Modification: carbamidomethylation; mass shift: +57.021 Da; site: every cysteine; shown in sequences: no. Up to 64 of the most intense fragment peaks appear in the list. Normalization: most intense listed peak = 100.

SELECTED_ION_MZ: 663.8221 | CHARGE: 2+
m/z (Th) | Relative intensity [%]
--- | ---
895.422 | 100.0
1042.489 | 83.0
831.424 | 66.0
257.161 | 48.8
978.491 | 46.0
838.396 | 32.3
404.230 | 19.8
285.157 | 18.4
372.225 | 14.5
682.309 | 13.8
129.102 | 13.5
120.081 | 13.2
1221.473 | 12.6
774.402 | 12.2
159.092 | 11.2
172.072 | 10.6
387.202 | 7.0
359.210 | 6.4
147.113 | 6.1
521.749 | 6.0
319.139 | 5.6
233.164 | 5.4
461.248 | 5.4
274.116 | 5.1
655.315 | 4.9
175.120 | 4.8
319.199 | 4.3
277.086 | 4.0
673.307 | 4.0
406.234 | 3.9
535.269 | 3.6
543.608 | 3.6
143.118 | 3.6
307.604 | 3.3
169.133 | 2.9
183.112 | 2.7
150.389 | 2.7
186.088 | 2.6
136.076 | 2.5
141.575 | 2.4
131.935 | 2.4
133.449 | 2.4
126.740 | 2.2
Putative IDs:
* GGGLFGGVM[+15.9949]ESTAK 0.99
Mods: oxidation on M9; Molecular formula: C56H91N15O20S; Mass error: +0.8 ppm; Share of listed intensity explained: 78%; Backbone bonds with an ion: 9 of 13; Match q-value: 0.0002; Precursor neutral mass: 1325.630 Da; Order not shown by the fragments: G7-V8, T12-A13
Peak annotations: y1 = 147.113; y3 = 319.199; y4 = 406.234; y5 = 535.269; y6 = 682.309; y8 = 838.396; y9 = 895.422; y10 = 1042.489; y10^2 = 521.749; b3 = 172.072; b4 = 285.157; y1-18 = 129.102; y8-64 = 774.402; y9-64 = 831.424; y10-64 = 978.491; a4 = 257.161; parent-17^2 = 655.315; internal M[+15.9949]E = 277.086; imm. F = 120.081

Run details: The study covers Spodoptera frugiperda and Trichoplusia ni. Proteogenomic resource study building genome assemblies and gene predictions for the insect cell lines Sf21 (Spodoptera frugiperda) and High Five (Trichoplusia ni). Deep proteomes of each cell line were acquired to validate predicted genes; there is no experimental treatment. Sample details: strain: High Five; material: cells; extract: tryptic peptides, high pH reversed-phase prefractionated; method: MaxQuant Andromeda peak list, HCD FTMS. Proteolytic enzyme: trypsin. Processing: isotope clusters collapsed and converted to charge 1; other peaks left as measured.